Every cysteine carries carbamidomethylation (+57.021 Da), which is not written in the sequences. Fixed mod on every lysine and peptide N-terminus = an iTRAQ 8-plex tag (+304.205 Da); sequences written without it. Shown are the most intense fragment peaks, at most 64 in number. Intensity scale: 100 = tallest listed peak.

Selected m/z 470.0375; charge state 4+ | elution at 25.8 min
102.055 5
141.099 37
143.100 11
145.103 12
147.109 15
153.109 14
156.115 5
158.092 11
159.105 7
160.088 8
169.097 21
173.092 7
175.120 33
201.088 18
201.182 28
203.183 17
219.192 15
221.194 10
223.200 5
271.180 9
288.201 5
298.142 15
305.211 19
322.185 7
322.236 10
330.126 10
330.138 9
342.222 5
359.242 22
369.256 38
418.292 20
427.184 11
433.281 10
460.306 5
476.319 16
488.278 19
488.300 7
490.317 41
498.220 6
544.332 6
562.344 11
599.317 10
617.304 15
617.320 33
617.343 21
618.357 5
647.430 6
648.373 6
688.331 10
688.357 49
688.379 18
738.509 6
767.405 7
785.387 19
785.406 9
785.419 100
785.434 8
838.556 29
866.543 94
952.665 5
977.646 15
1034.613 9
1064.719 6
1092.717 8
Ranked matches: {"KELIPAEEALR": 0.99}
Modified residues: only the fixed ones; Formula: C70[13C]14H145N21[15N]2O24; Mass error: -1.8 ppm; Bond coverage: 10 of 10; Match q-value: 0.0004; From protein: Plectin (Plec, Q9QXS1); Location: 3932-3942; Organism: Mus musculus; Measured neutral mass: 1876.121 Da; Order taken from the database: none
Assigned peaks:
785.419: y_7
866.543: b_2
688.357: y_6
490.317: b_3(2+)
369.256: b_1(2+)
175.120: y_1
617.320: y_5
838.556: a_2
359.242: y_3
169.097: internal-PA
305.211: tag ion
488.278: y_4
201.088: internal-AE
158.092: y_1-NH3
599.317: y_5-H2O
330.126: internal-AEE
271.180: y_2-NH3
1092.717: b_4
767.405: y_7-H2O
173.092: internal-AE-CO
1064.719: a_4
102.055: immonium E
288.201: y_2

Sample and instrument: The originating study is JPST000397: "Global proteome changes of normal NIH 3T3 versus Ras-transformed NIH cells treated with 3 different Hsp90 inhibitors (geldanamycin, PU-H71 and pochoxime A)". In terms of species, the sample is from Mus musculus. Recorded for this sample: material: cultured fibroblast cells; time: 24 h treatment; medium: DMEM with 10% fetal bovine serum; mixed in run: normal NIH-3T3 and Ras-transformed NIH-3T3 cells treated with vehicle (DMSO), geldanamycin, PU-H71 or pochoxime A. Digested with trypsin. Measured on TripleTOF 5600.